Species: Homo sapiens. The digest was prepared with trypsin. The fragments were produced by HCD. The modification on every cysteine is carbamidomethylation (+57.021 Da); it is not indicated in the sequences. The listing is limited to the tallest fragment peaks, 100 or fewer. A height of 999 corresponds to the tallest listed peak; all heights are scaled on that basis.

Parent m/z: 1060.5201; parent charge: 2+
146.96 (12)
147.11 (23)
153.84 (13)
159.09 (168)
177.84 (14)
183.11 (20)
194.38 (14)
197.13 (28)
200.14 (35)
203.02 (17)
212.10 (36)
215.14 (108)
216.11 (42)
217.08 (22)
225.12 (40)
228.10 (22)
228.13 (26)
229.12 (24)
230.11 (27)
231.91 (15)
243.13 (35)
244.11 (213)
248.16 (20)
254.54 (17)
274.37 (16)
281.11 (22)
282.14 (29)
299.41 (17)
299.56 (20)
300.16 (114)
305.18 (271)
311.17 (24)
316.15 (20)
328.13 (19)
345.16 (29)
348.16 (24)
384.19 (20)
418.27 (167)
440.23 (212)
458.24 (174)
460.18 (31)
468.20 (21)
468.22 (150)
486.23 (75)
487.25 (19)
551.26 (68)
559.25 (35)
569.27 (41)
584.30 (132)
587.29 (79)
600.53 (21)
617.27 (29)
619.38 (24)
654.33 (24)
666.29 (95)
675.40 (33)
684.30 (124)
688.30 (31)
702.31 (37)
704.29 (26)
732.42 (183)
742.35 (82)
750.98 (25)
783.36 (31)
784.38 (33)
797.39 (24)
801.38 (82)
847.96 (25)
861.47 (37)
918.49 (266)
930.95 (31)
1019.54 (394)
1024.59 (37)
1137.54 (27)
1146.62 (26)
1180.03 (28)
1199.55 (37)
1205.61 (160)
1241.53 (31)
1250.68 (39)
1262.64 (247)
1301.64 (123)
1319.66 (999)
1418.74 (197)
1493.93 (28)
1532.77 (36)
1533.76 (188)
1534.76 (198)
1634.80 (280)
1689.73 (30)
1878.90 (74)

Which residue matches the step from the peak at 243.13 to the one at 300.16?
Gap of 57.03 observed, consistent with residue mass 57.02 for glycine (G).

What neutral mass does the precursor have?
(m/z − 1.00728) × 2 = 2119.026 Da.

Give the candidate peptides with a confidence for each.
EIGWTDVGGWTGQ[Deamidated]GGSILGTK (99%)

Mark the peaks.
y1 = 147.11 | imm(W) = 159.09 | a2 = 215.14 | internal GW-CO = 216.11 | internal TD = 217.08 | b2-H2O = 225.12 | b2 = 243.13 | internal GW = 244.11 | y2 = 248.16 | b3-H2O = 282.14 | b3 = 300.16 | y3 = 305.18 | internal TDV = 316.15 | internal GWT = 345.16 | y4 = 418.27 | a4 = 458.24 | internal GWTD = 460.18 | b4-H2O = 468.22 | b4 = 486.23 | b5-H2O = 569.27 | b5 = 587.29 | y7 = 675.40 | b6-H2O = 684.30 | b6 = 702.31 | y8 = 732.42 | b7-H2O = 783.36 | b7 = 801.38 | y9 = 861.47 | y10 = 918.49 | y11 = 1019.54 | y12 = 1205.61 | y13 = 1262.64 | y14-H2O = 1301.64 | y14 = 1319.66 | y15 = 1418.74 | y16 = 1533.76 | y16 13C = 1534.76 | y17 = 1634.80

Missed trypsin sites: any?
No missed sites.

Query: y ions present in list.
y1, y2, y3, y4, y7, y8, y9, y10, y11, y12, y13, y14, y15, y16 and y17.

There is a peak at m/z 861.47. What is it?
It is y9 at m/z 861.47: the last 9 residues (QGGSILGTK), charge 1+.